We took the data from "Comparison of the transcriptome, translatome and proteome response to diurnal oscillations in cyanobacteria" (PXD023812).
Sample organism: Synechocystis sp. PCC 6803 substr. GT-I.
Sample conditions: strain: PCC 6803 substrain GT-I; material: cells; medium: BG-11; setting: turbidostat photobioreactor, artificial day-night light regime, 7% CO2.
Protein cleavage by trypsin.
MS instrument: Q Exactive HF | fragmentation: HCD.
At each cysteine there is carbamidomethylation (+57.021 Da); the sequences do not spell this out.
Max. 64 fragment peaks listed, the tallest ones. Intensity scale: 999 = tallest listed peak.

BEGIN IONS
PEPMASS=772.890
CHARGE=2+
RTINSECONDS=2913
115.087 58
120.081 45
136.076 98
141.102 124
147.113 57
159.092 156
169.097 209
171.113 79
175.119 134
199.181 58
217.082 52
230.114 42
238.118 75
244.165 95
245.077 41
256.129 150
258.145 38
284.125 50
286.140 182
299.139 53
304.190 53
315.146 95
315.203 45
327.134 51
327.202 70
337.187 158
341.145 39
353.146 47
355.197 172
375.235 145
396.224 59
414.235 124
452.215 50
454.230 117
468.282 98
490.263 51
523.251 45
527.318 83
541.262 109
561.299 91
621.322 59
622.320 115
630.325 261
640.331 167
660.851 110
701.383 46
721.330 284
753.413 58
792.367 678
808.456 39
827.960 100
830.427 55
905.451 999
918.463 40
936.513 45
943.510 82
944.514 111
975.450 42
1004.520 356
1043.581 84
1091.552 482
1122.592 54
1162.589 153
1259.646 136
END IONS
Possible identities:
1) LGDPASVIACADSIR | 99%
Modified residues: only the fixed ones; Molecular formula: C64H109N19O23S; Calculated monoisotopic mass: 1543.7664 Da; Share of listed intensity explained: 70%; Bond coverage: 12 of 14; From protein: UDP-glucose 4-epimerase (galE, P72903); Residues: 288-302; Organism: Synechocystis sp.; Measured neutral mass: 1543.765 Da; Stretches of unproven order: L1-G2, S13-I14
Identified fragments: 905.451: y8; 792.367: y7; 1091.552: y10; 1004.520: y9; 721.330: y6; 630.325: y12^2; 169.097: int PA; 286.140: b3; 355.197: int PASV; 640.331: b7; 1162.589: y11; 256.129: int PAS; 375.235: y3; 1259.646: y12; 175.119: y1; 141.102: int PA-CO; 454.230: b5; 622.320: b7-H2O; 541.262: b6; 468.282: int PASVI; 561.299: y5; 171.113: b2; 238.118: int PAS-H2O; 621.322: y12-H2O^2; 753.413: b8; 490.263: y4; 284.125: int DPA; 523.251: b6-H2O; 341.145: int GDPA; 258.145: a3